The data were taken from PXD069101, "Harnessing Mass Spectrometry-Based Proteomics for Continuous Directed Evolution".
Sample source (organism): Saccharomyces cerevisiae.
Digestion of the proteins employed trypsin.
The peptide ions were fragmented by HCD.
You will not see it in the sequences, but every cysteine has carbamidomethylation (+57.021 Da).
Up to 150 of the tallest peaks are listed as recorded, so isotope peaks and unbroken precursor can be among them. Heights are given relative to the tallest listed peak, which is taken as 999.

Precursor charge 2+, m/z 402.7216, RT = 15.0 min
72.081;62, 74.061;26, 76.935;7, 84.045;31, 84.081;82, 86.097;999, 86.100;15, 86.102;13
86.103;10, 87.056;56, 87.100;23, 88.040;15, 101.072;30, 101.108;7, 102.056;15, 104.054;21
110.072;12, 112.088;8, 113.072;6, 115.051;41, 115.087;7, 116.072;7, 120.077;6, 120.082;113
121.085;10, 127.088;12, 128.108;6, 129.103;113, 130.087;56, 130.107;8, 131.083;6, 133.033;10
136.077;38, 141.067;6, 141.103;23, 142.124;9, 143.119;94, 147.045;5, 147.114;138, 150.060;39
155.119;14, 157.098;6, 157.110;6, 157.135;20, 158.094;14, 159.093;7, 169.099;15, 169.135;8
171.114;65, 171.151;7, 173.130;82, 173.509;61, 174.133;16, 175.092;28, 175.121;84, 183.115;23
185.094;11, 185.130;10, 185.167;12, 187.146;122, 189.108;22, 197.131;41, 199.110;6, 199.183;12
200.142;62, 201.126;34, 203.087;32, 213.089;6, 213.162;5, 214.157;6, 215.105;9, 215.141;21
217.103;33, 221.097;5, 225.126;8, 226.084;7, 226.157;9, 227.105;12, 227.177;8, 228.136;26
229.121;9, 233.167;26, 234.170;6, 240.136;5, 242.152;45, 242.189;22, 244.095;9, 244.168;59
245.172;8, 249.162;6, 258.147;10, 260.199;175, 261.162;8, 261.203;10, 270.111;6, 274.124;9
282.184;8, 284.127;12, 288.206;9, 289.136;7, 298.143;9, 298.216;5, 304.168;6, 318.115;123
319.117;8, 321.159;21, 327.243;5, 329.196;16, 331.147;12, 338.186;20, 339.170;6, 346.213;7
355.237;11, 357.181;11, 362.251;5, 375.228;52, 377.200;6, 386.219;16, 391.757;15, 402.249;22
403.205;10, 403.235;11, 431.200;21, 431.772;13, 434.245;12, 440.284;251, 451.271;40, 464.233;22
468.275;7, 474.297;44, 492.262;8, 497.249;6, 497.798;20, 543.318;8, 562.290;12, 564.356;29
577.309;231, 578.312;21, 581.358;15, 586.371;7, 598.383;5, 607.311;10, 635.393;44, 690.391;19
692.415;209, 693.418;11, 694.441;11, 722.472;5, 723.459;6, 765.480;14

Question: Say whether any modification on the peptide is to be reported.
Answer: Modifications to report: none.

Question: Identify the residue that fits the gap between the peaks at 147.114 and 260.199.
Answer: A residue mass of 113.084, that of leucine or isoleucine (L/I), matches the observed gap of 113.085.

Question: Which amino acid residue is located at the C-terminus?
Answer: The residue is lysine (K).

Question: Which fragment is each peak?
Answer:
y1	147.114
y2	260.199
y5	577.309
y6	690.391
b2	228.136
y1-H2O	129.103
y1-NH3	130.087
y2-H2O	242.189
a1	87.056
a2	200.142
int(MEG)	318.115
int(LMEG)	431.200
Imm-E-H2O	84.045
Imm-K-NH3	84.081
Imm-L/I	86.097
Imm-K	101.108
Imm-E	102.056
Imm-M	104.054
y1-H2O iso1	130.107
y2 iso1	261.203
int(MEG) iso1	319.117
y5 iso1	578.312

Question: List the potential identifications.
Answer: NLMEGLK
Chance of being right: 85%
Apparently also in the isolation window: IGALLYR (2+), giving b2 171.114, y1 175.121, b3 242.152, y2 338.186, b4 355.237, y3 451.271, y4 564.356, y5 635.393, y6 692.415